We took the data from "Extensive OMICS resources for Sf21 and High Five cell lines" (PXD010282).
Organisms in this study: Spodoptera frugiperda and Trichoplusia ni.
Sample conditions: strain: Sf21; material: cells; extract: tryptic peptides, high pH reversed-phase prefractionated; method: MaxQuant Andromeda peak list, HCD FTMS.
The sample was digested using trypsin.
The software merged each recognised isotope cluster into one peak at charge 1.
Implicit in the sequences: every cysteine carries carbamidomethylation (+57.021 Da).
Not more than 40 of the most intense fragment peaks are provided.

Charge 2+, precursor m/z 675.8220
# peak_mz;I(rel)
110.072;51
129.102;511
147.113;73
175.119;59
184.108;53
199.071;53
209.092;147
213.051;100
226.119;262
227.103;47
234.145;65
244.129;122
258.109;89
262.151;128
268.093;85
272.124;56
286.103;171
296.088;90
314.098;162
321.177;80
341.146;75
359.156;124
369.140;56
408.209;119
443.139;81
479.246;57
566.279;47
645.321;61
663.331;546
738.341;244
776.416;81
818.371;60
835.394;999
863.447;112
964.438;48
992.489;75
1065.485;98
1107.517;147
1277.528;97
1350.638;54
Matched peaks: 147.113: y1 | 234.145: y2 | 321.177: y3 | 408.209: y4 | 479.246: y5 | 566.279: y6 | 663.331: y7 | 776.416: y8 | 863.447: y9 | 992.489: y10 | 1107.517: y11 | 244.129: b2 | 359.156: b3 | 129.102: y1-H2O | 645.321: y7-H2O | 226.119: b2-H2O | 227.103: b2-NH3 | 341.146: b3-H2O | 1350.638: p
Suggested sequence: DKDESLPSASSSK
Posterior probability: 99%
Share of listed intensity explained: 48% | Cleavages seen: 11 of 12 | Source protein: YLP motif-containing protein 1 (SFRICE_006696, A0A2H1WRU6) | Protein positions: 909-921 | Protein's organism: Spodoptera frugiperda | Measured neutral mass: 1349.629 Da | Order not shown by the fragments: D1-K2